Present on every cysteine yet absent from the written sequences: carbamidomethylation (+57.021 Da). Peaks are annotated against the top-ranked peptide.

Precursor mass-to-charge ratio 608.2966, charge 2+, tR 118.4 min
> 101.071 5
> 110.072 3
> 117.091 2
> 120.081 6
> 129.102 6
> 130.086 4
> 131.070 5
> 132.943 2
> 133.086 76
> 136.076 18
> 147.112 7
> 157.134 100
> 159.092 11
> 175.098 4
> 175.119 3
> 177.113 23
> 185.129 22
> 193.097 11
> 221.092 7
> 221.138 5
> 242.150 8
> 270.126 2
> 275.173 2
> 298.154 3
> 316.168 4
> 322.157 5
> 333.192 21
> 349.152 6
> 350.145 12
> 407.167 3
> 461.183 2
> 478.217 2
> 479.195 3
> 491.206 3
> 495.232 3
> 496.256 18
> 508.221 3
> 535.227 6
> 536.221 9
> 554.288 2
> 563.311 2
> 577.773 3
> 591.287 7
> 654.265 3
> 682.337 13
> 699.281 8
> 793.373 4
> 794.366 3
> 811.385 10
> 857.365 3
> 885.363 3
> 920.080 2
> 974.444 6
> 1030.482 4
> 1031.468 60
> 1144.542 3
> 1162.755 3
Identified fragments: y(1)+ at 147.112, y(2)+ at 333.192, y(3)+ at 496.256, y(4)+ at 682.337, y(5)+ at 811.385, y(6)+ at 974.444, y(7)+ at 1031.468, y(8)+ at 1144.542, b(2)+ at 185.129, b(3)+ at 242.150, y(1)-H2O+ at 129.102, y(1)-NH3+ at 130.086, y(2)-NH3+ at 316.168, a(2)+ at 157.134, internal GY-CO at 193.097, internal GY at 221.092, internal YQ(deam)W at 479.195, imm Y at 136.076, imm W at 159.092
Possible identities:
1. AIGYQ(deam)WYWK	0.99
Modifications: deamidation on Q5
Share of listed intensity explained: 58%
Cleavages seen: 8 of 8
Protein: Cytochrome c oxidase subunit 2 (COX2, P00410)
Taxon: Saccharomyces cerevisiae
Neutral mass: 1214.579 Da
Order not fixed by the main ion series: none

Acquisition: This sample is of Saccharomyces cerevisiae origin. Experimental condition: material: mitochondria. The protein sample was treated with trypsin for digestion. The instrument was Orbitrap Exploris 480.